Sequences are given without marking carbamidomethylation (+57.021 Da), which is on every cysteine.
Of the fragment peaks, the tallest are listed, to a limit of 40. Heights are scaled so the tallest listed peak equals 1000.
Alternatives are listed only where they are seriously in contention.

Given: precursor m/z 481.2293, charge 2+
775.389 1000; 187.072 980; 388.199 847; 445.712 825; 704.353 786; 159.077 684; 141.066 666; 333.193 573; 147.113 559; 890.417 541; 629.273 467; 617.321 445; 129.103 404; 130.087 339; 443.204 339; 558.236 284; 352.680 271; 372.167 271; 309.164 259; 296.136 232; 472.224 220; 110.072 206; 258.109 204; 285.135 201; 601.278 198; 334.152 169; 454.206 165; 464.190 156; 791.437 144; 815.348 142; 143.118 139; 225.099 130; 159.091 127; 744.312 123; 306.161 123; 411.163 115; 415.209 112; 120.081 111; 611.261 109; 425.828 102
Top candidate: ADASHFWK
Certainty: firm
Next best: none
Mods: none; Theoretical neutral mass: 960.4454 Da; Share of listed intensity explained: 85%; Protein's organism: Homo sapiens; Measured neutral mass: 960.444 Da; Residues the ladder does not order: H5-F6
Annotation: 147.113 [y1] | 333.193 [y2] | 617.321 [y4] | 309.164 [y4 2+] | 704.353 [y5] | 352.680 [y5 2+] | 775.389 [y6] | 388.199 [y6 2+] | 890.417 [y7] | 445.712 [y7 2+] | 187.072 [b2] | 258.109 [b3] | 629.273 [b6] | 815.348 [b7] | 129.103 [y1-H2O] | 130.087 [y1-NH3] | 464.190 [b5-H2O] | 611.261 [b6-H2O] | 159.077 [a2] | 601.278 [a6] | 472.224 [parent-H2O 2+] | 225.099 [SH internal] | 285.135 [HF internal] | 296.136 [ASH internal] | 372.167 [SHF internal] | 411.163 [DASH internal] | 443.204 [ASHF internal] | 110.072 [imm H] | 120.081 [imm F] | 159.091 [imm W]

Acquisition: The specimen is from Homo sapiens. Tandem mass spectra were obtained by HCD.